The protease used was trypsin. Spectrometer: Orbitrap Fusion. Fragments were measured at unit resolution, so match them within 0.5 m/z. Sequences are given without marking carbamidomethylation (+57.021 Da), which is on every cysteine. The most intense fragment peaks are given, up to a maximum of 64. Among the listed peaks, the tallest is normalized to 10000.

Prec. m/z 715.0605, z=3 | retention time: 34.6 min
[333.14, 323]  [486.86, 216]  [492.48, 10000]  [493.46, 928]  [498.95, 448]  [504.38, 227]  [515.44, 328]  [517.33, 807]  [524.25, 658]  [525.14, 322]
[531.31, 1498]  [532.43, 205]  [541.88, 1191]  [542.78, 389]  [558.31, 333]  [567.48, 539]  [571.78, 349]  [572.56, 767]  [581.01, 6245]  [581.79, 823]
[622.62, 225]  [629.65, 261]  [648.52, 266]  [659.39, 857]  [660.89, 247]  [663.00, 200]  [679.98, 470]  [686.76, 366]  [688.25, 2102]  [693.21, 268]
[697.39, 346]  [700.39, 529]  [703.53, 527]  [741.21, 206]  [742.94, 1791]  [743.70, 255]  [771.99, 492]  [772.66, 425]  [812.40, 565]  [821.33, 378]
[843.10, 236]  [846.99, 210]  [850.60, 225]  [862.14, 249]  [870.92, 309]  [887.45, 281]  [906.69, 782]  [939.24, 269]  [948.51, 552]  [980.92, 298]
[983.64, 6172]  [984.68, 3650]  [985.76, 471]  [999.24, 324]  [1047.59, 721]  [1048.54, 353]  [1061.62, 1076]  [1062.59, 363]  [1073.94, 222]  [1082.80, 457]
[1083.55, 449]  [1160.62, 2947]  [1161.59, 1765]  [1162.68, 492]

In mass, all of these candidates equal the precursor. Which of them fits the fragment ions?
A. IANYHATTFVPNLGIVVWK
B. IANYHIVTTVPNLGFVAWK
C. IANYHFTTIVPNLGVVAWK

(C)

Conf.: almost certain, 99%
Fragment ions: 492.48: y9++, 581.01: b10++, 983.64: y9, 984.68: y9 M+1, 1160.62: b10, 742.94: b13++, 1161.59: b10 M+1, 531.31: b9++, 541.88: y10++, 1061.62: b9, 659.39: y6, 948.51: b8, 1082.80: y10, 1062.59: b9 M+1, 999.24: b18++, 333.14: y2